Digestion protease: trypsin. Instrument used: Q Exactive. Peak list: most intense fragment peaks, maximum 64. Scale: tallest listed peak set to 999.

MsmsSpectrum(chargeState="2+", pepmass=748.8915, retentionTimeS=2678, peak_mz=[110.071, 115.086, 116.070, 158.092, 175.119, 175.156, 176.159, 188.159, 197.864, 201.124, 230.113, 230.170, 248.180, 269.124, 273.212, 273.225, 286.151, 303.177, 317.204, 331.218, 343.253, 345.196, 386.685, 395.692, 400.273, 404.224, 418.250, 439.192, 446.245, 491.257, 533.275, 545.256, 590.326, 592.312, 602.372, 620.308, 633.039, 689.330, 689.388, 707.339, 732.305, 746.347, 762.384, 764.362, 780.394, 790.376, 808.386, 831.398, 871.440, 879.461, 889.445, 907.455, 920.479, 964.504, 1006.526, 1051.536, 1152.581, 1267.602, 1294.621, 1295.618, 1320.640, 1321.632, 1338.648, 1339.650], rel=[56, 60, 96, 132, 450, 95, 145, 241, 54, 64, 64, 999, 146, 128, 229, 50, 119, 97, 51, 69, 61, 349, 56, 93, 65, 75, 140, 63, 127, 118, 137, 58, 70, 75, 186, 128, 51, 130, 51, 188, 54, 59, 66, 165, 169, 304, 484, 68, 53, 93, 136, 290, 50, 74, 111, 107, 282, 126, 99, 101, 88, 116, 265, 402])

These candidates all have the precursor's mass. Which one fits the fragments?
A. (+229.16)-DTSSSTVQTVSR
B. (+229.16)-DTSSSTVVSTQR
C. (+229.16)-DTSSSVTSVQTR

(+229.16)-DTSSSTVVSTQR, choice B.

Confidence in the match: 99%
What each peak is: 230.170 intact tag; 808.386 b6; 175.119 y1; 345.196 b1; 790.376 b6-H2O; 907.455 b7; 1152.581 y11; 707.339 b5; 780.394 a6; 418.250 a2; 533.275 b3; 889.445 b7-H2O; 158.092 y1-NH3; 689.330 b5-H2O; 620.308 b4; 446.245 b2; 286.151 y2-NH3; 491.257 y4; 1006.526 b8; 1051.536 y10; 303.177 y2; 879.461 a7; 404.224 y3; 592.312 a4; 964.504 y9; 590.326 y5; 201.124 TV internal; 230.113 TQ internal; 317.204 a1; 689.388 y6